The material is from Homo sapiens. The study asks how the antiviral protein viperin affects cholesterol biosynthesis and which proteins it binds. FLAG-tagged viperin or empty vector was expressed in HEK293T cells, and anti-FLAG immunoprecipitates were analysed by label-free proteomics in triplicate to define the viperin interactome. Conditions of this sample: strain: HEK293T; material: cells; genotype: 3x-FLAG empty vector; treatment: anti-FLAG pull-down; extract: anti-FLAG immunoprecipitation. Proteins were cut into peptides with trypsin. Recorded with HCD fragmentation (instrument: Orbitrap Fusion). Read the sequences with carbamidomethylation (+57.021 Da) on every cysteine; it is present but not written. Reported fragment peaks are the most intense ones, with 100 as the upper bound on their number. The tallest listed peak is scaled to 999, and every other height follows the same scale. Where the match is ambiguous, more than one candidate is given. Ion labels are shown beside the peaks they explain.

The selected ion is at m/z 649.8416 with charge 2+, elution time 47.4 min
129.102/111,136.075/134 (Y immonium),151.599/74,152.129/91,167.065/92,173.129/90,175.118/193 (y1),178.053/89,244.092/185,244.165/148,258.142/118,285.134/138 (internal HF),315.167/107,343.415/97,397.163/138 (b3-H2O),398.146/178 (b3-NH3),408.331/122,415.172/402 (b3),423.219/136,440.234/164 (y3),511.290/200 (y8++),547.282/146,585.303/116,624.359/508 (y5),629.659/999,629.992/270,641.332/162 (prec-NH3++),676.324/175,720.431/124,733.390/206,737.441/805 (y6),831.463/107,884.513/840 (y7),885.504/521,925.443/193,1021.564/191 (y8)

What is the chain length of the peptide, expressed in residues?
Length: 10 residues.

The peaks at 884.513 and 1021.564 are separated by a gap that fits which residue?
The residue mass of histidine (H) is 137.059, which matches the gap of 137.051.

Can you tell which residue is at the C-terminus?
The residue is arginine (R).

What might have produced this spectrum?
YNHFLAIHQR
Probability correct: 0.99